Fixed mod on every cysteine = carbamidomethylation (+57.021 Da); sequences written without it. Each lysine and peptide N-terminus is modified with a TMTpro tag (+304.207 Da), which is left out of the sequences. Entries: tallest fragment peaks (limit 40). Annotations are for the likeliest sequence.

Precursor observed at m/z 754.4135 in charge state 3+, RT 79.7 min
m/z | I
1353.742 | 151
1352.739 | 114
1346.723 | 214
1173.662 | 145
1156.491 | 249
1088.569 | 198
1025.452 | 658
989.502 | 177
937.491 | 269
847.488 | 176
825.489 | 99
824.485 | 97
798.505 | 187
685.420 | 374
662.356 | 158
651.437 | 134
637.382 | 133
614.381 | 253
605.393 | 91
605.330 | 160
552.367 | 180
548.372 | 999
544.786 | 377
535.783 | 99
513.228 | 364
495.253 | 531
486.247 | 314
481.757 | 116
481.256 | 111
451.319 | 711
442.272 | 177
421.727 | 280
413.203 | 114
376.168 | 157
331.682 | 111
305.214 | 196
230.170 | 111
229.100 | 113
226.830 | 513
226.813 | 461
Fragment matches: 451.319: y1 +K, 614.381: y2 +Y, 685.420: y3 +A, 798.505: y4 +I, 1173.662: y7 +PMF, 442.272: b1 +H, 605.330: b2 +Y, 662.356: b3 +G, 331.682: b3²⁺, 989.502: b6 +PTE, 495.253: b6²⁺, 1088.569: b7 +V, 544.786: b7²⁺, 421.727: b5-H2O²⁺, 486.247: b6-H2O²⁺, 535.783: b7-H2O²⁺, 229.100: int PM, 376.168: int PMF, 305.214: whole tag
Best candidate: HYGPTEVPMFIAYK
Est. probability: 99%
Close rivals: -
Mods: only the fixed ones | Theoretical neutral mass: 2260.2211 Da | Precursor error: -1.1 ppm | Backbone bonds with an ion: 9 of 13 | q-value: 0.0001 | Observed mass: 2260.219 Da | Order not fixed by the main ion series: P4-E6, P8-F10

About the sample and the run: The analysed material came from Bdellovibrio bacteriovorus HD100. Proteins were proteolysed with trypsin. Instrument for these spectra: Orbitrap Fusion Lumos.